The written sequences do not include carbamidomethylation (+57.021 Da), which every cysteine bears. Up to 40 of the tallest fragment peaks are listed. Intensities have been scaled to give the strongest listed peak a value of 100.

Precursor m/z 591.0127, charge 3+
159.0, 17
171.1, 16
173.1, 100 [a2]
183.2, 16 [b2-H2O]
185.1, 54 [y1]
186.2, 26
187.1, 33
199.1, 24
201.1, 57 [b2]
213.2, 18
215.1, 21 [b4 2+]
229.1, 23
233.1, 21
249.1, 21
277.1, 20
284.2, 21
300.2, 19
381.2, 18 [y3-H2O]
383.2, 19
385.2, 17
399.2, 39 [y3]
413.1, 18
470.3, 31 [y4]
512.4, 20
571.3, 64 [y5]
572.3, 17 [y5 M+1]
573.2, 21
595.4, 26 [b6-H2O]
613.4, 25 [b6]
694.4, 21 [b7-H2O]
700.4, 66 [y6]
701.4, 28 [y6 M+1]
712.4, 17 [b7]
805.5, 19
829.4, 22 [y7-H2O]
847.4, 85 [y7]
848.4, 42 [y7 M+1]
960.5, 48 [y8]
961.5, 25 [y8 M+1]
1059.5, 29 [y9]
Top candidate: TVLDLAVVLFETATLR(+10.01)
Match confidence: confident, 99%
PTMs: a heavy SILAC label on R16
Monoisotopic mass: 1770.0167 Da
Mass error: -0.2 ppm
Cleavages seen: 11 of 15
Protein match: Endoplasmin (HSP90B1, P14625)
Location: 709-724
Organism: Homo sapiens

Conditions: The biological source of the sample is Homo sapiens. The instrument in this experiment was Orbitrap Fusion. Fragment masses are of low resolution, good to about 0.5 m/z.